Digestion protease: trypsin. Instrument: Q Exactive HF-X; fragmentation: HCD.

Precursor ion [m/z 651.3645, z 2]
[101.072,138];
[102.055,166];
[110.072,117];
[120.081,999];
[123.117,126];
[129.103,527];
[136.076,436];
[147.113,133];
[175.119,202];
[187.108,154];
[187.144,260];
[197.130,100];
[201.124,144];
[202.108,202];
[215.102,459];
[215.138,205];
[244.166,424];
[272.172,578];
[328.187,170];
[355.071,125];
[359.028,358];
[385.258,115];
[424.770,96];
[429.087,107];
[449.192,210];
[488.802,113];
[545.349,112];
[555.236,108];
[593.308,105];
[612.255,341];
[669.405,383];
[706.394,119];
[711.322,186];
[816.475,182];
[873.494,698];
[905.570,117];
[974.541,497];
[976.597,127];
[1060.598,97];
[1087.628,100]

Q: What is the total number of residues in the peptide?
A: Length: 12 residues.

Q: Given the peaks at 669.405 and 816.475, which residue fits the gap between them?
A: With a residue mass of 147.068, phenylalanine (F) matches the gap of 147.070.

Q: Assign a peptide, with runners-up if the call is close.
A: VDLTGFGNLIPR (99%)

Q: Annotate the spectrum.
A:
- Imm-F, 120.081
- y1, 175.119
- a2, 187.108
- int LT-CO, 187.144
- int LT-H2O, 197.130
- b2, 215.102
- int LT, 215.138
- y2, 272.172
- b3, 328.187
- y3, 385.258
- y6, 669.405
- y7, 816.475
- y8, 873.494
- y9, 974.541
- y10, 1087.628

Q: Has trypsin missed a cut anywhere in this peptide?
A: Zero missed sites.

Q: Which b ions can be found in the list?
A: b2 and b3.

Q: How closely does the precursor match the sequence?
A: Theoretical m/z = 651.3642, thus error = +0.4 ppm.

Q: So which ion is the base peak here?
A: m/z 120.081 is identified as Imm-F, representing the immonium ion of phenylalanine.